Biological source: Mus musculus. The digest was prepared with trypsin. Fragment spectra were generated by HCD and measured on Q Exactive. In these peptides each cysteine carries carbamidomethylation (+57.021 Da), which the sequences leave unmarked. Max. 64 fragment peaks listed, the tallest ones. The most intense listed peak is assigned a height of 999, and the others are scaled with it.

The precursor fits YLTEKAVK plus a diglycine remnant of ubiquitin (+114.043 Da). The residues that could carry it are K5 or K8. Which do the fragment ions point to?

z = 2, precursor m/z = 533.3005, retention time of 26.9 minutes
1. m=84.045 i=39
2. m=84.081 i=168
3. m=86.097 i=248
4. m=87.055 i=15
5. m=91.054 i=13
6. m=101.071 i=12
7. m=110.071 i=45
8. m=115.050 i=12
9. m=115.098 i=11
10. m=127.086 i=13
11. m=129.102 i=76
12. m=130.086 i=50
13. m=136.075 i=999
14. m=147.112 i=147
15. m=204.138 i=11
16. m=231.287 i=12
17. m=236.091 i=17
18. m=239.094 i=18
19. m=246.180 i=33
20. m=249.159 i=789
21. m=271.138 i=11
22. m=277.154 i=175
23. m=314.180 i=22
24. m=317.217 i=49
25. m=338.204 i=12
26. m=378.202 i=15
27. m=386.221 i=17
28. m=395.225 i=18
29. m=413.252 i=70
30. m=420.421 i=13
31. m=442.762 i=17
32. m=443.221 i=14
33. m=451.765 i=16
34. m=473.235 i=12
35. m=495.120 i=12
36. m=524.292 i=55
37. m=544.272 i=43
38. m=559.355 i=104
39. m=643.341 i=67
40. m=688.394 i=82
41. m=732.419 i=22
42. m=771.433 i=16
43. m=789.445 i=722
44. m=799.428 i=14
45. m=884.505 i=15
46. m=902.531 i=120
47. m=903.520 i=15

It is K5, and not K8, that fits y1 at 147.112, y2 at 246.180 and y3 at 317.217. Answer: K5 (YLTEK[GG]AVK).

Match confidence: very strong
Peak labels: y1 147.112; y2 246.180; y3 317.217; y4 559.355; y5 688.394; y6 789.445; y6²⁺ 395.225; y7 902.531; y7²⁺ 451.765; b2 277.154; b3 378.202; y1-H2O 129.102; y1-NH3 130.086; y6-H2O 771.433; y6-H2O²⁺ 386.221; y7-H2O²⁺ 442.762; a2 249.159; parent-H2O²⁺ 524.292; internal-K[GG]A 314.180; internal-K[GG]AV 413.252; internal-EK[GG]A 443.221; internal-TEK[GG] 473.235; internal-TEK[GG]A 544.272; immonium E-H2O 84.045; immonium K-NH3 84.081; immonium L/I 86.097; immonium Y 136.075